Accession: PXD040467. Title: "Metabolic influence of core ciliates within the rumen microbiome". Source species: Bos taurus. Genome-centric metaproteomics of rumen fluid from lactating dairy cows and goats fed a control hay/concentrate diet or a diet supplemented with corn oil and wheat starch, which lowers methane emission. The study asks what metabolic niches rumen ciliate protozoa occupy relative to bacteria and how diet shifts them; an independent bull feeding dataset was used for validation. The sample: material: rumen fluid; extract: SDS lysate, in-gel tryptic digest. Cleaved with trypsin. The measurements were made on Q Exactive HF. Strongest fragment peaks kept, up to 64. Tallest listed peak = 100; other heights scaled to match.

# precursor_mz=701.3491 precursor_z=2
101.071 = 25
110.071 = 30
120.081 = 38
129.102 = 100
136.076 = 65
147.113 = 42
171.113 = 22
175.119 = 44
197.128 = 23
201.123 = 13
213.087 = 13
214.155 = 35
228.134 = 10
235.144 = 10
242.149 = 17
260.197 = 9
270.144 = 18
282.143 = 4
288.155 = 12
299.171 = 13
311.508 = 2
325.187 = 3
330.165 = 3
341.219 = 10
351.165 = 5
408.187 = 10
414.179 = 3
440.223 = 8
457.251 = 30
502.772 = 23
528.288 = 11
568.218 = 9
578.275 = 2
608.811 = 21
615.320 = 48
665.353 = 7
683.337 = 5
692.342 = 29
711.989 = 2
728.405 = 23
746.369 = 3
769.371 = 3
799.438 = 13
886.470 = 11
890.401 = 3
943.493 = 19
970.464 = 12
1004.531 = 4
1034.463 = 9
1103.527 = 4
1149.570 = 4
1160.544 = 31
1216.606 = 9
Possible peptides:
1) QLGC[Carbamidomethyl]GSAISAPGGAR - high
Chemical formula: C56H96N20O20S | Theoretical neutral mass: 1400.6830 Da | Explained intensity: 40% | Backbone bonds with an ion: 10 of 14 | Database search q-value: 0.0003
Fragment matches: {"615.320": "y7", "175.119": "y1", "214.155": "a2", "1160.544": "y13", "457.251": "y5", "692.342": "parent-H2O²⁺", "101.071": "a1", "728.405": "y8", "943.493": "y11", "242.149": "b2", "799.438": "y9", "299.171": "b3", "528.288": "y6", "886.470": "y10", "440.223": "y5-NH3", "282.143": "b3-NH3", "1103.527": "y12", "769.371": "b8-H2O"}